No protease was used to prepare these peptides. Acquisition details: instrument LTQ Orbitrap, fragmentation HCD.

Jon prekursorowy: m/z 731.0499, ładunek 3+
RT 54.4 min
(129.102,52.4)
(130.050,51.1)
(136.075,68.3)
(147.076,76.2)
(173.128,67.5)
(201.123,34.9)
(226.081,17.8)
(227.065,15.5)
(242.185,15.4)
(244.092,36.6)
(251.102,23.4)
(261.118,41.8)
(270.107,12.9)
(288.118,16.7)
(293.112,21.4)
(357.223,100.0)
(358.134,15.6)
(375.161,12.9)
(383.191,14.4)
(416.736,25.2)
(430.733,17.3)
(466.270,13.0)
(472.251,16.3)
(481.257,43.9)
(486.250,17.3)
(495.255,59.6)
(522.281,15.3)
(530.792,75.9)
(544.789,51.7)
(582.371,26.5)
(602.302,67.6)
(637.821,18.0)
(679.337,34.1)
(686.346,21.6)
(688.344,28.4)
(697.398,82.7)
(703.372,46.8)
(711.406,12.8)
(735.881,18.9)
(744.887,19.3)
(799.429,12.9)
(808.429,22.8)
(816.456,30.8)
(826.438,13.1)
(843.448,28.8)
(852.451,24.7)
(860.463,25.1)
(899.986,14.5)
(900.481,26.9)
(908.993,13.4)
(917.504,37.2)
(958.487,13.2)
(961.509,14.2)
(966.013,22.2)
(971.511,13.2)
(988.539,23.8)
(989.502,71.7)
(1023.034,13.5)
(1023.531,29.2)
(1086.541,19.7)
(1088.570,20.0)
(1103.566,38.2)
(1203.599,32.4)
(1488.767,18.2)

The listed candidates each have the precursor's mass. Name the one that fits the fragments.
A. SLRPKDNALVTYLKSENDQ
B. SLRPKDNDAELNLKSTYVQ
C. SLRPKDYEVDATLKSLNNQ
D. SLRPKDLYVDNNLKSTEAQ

Choice C (SLRPKDYEVDATLKSLNNQ). The b and y ion matches total 6 for A, 6 for B, 28 for C and 6 for D.

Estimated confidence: very strong, 99%
Interpreted peaks:
- y1-NH3, 130.050
- imm(Y), 136.075
- y1, 147.076
- a2, 173.128
- b2, 201.123
- internal-LK, 242.185
- y2-NH3, 244.092
- y2, 261.118
- internal-DAT-H2O, 270.107
- internal-DAT, 288.118
- internal-YE, 293.112
- b3, 357.223
- y3-NH3, 358.134
- y3, 375.161
- b7^2, 430.733
- b8-H2O^2, 486.250
- b8^2, 495.255
- b9^2, 544.789
- b5, 582.371
- b10^2, 602.302
- b11^2, 637.821
- b12-H2O^2, 679.337
- y6-NH3, 686.346
- b12^2, 688.344
- b6, 697.398
- y6, 703.372
- b13-H2O^2, 735.881
- b13^2, 744.887
- y7-NH3, 799.429
- y7, 816.456
- b15^2, 852.451
- b7, 860.463
- b16-H2O^2, 899.986
- y8-NH3, 900.481
- b16^2, 908.993
- y8, 917.504
- a8, 961.509
- b17^2, 966.013
- y9, 988.539
- b8, 989.502
- b18^2, 1023.034
- b18^2 M+1, 1023.531
- y10-NH3, 1086.541
- b9, 1088.570
- y10, 1103.566
- b10, 1203.599
- b13, 1488.767